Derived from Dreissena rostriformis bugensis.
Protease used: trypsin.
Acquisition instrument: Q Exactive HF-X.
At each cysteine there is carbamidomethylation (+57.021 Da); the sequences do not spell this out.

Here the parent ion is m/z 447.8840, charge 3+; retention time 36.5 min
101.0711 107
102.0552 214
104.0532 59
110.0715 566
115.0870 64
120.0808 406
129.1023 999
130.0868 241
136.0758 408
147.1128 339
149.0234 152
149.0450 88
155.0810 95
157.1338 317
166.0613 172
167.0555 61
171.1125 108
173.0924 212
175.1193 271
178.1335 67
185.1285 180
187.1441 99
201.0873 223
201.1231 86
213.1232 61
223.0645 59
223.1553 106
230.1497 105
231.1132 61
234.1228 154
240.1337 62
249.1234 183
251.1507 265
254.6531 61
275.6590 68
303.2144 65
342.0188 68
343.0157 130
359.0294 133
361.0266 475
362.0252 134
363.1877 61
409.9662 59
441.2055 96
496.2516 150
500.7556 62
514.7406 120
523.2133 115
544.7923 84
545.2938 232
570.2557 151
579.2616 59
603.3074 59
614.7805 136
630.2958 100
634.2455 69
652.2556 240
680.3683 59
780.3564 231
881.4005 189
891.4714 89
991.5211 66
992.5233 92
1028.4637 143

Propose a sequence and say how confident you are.
IAEFTKECSEK (confident)

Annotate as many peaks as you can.
147.1128 [y1 +K], 363.1877 [y3 +SE], 523.2133 [y4 +C], 652.2556 [y5 +E], 780.3564 [y6 +K], 881.4005 [y7 +T], 441.2055 [y7^2], 1028.4637 [y8 +F], 514.7406 [y8^2], 579.2616 [y9^2 +E], 614.7805 [y10^2 +A], 185.1285 [b2 +IA], 129.1023 [y1-H2O], 130.0868 [y1-NH3], 173.0924 [y3-H2O^2], 634.2455 [y5-H2O], 570.2557 [y9-H2O^2], 157.1338 [a2], 102.0552 [imm(E)], 120.0808 [imm(F)]

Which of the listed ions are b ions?
b2.

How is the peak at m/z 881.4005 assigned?
At m/z 881.4005 the ion is y7, which denotes the last 7 residues (TKECSEK), charge 1+.

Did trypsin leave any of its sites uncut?
1 missed: after K6.